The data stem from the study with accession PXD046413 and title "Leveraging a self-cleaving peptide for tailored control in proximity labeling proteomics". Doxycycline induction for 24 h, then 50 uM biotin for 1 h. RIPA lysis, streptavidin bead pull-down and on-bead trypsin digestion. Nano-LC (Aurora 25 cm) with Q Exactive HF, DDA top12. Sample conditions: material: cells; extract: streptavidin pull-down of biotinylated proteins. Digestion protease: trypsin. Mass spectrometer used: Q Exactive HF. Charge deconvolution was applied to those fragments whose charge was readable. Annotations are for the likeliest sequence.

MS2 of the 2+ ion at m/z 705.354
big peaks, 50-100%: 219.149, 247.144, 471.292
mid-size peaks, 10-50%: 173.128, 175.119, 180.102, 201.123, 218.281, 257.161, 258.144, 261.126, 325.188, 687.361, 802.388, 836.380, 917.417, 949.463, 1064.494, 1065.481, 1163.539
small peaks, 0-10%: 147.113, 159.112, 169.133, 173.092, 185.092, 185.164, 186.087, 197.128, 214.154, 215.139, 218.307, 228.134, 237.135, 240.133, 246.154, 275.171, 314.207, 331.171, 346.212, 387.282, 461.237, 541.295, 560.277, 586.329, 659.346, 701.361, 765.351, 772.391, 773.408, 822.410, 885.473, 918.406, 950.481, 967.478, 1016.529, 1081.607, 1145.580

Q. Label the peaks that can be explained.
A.
| m/z | ion |
|---|---|
| 147.113 | y1 +K |
| 275.171 | y2 +Q |
| 471.292 | y4 +PV |
| 687.361 | y6 +SE |
| 802.388 | y7 +D |
| 917.417 | y8 +D |
| 1064.494 | y9 +F |
| 247.144 | b2 +FV |
| 346.212 | b3 +V |
| 257.161 | y2-18 |
| 258.144 | y2-17 |
| 219.149 | a2 |
| 169.133 | PV-28 internal |
| 197.128 | PV internal |
| 228.134 | VQ internal |
| 325.188 | PVQ internal |
| 461.237 | VVFD internal |

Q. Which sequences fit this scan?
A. FVVFDDSEPVQK - near certain

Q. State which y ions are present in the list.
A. y1, y2, y4, y6, y7, y8 and y9.

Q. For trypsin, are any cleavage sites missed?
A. Count: 0.